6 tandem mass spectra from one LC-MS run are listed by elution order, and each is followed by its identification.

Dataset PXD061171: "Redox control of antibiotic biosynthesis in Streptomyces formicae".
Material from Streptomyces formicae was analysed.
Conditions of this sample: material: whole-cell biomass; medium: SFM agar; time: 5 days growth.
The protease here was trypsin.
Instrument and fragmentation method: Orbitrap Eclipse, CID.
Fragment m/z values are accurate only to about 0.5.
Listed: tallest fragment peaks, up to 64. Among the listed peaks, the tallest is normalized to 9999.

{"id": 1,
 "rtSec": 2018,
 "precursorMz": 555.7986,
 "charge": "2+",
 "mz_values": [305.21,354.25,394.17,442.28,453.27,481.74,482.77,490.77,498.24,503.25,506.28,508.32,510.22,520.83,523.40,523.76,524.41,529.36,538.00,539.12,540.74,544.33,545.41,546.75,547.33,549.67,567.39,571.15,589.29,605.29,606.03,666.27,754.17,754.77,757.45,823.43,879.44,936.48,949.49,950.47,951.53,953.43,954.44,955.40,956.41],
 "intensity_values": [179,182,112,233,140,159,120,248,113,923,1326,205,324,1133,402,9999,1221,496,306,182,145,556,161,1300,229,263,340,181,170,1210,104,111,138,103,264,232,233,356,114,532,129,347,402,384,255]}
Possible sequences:
1. [TMTpro]-GQDAM[Oxidation]IR (confidence 0.90)
Fragment ions: 506.28 -> y4, 546.75 -> precursor-H2O++, 605.29 -> b3, 936.48 -> b6, 823.43 -> b5

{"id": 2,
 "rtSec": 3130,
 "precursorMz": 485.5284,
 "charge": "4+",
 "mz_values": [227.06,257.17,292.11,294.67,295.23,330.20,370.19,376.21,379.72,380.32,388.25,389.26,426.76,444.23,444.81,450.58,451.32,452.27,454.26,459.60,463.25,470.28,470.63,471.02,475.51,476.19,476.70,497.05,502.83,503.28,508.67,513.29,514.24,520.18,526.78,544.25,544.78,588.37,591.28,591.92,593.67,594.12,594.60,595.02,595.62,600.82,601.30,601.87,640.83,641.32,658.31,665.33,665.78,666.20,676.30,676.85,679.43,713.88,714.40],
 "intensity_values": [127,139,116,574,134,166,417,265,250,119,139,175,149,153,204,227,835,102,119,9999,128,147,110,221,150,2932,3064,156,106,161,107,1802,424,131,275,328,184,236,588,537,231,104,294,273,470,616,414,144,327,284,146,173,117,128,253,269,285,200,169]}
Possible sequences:
1. [TMTpro]-AHPELAEEVAHK[TMTpro] (confidence 0.99)
Fragment ions: 476.70 -> y10+++, 513.29 -> b2, 451.32 -> y1, 600.82 -> y8++, 591.28 -> b8++, 514.24 -> b2 isotope, 544.25 -> y7++, 640.83 -> b9++, 526.78 -> b7++, 376.21 -> b1, 676.30 -> b10++, 588.37 -> y2, 452.27 -> y1 isotope

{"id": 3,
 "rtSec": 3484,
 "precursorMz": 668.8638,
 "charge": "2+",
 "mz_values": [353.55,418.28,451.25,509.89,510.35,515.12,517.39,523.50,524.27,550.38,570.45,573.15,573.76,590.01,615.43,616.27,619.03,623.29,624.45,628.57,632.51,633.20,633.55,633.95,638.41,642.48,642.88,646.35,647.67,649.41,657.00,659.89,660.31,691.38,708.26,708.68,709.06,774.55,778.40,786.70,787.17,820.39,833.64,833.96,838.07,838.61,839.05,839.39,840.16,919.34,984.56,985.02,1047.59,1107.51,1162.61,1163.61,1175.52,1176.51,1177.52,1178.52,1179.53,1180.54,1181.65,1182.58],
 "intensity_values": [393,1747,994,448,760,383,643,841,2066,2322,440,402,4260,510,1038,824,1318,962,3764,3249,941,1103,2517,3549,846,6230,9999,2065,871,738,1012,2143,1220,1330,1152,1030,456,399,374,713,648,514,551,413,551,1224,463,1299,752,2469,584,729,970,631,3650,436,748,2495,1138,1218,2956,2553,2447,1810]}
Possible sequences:
1. [TMTpro]-IVEQC[Carbamidomethyl]LDR (confidence 0.99)
Fragment ions: 1162.61 -> b7, 919.34 -> y7, 659.89 -> precursor-H2O++, 646.35 -> b3, 418.28 -> b1, 691.38 -> y5, 1047.59 -> b6, 517.39 -> b2, 820.39 -> y6, 1163.61 -> b7 isotope, 774.55 -> b4

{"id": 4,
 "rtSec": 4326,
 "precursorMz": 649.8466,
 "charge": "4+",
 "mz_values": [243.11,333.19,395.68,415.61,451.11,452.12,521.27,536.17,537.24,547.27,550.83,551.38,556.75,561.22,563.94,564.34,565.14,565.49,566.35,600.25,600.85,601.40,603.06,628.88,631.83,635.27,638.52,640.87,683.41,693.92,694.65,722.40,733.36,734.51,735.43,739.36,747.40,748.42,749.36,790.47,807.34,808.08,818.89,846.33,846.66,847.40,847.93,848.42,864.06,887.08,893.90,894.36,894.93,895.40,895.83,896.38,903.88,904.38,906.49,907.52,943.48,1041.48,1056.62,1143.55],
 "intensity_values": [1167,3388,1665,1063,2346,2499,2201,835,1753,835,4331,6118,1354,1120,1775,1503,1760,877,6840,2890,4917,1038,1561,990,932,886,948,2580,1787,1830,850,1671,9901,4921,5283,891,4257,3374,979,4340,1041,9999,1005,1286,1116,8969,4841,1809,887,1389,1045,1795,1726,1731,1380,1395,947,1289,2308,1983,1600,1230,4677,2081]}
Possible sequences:
1. [TMTpro]-EINELGGDVTETADGLHIRPR (confidence 0.90)
Fragment ions: 733.36 -> y13++, 847.40 -> y16++, 790.47 -> b4 or y14++, 683.41 -> y12++, 943.48 -> b6-NH3, 904.38 -> y17++, 818.89 -> y15++, 547.27 -> b2

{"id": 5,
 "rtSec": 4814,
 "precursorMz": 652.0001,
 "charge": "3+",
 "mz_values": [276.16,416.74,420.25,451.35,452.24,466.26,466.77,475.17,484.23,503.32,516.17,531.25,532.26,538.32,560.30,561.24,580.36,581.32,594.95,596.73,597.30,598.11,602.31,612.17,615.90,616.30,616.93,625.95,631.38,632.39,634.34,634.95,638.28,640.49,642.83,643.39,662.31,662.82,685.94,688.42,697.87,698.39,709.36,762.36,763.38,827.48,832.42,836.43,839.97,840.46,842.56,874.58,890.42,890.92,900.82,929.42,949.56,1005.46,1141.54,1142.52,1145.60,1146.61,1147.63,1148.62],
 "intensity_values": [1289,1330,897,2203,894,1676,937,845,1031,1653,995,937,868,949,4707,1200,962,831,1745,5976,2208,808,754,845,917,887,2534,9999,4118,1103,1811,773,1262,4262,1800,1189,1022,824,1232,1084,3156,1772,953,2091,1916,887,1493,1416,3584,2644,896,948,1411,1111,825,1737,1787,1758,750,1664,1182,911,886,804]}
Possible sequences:
1. [TMTpro]-DLTESVNEMAGNLTR (confidence 0.99)
Fragment ions: 560.30 -> y5, 631.38 -> y6, 839.97 -> b13++, 697.87 -> b10++, 597.30 -> b8++, 762.36 -> y7, 634.34 -> b3, 949.56 -> b6, 1005.46 -> y9, 503.32 -> y4, 832.42 -> b5-H2O, 890.42 -> b14++, 276.16 -> y2, 561.24 -> y5 isotope, 632.39 -> y6 isotope, 662.31 -> b9++, 420.25 -> b1, 616.30 -> b3-H2O

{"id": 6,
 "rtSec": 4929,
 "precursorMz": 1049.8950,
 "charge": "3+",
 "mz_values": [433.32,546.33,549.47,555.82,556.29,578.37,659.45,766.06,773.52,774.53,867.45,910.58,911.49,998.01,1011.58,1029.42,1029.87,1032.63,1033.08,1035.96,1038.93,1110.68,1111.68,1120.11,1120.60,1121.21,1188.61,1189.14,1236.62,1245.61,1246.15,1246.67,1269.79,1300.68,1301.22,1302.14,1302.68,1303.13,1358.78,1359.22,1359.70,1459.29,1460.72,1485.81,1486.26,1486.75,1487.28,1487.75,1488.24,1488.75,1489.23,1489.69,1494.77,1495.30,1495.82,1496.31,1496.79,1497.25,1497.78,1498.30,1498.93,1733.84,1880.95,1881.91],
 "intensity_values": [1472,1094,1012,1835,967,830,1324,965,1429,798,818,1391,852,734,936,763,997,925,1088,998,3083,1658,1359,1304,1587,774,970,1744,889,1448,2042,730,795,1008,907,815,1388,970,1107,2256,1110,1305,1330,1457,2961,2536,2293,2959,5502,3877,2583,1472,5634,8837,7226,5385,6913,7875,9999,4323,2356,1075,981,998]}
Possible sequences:
1. [TMTpro]-QLLNHTSGIFNYTEDK[TMTpro]EFLNR (confidence 0.90)
Fragment ions: 1487.75 -> b20++, 555.82 -> y6++, 1110.68 -> y6, 433.32 -> b1, 1245.61 -> y18++, 773.52 -> b4, 910.58 -> b5, 1111.68 -> y6 isotope, 659.45 -> b3, 546.33 -> b2, 549.47 -> y4, 1300.68 -> b17++, 1011.58 -> b6, 911.49 -> b5 isotope, 578.37 -> b8++ or y11+++, 774.53 -> b4 isotope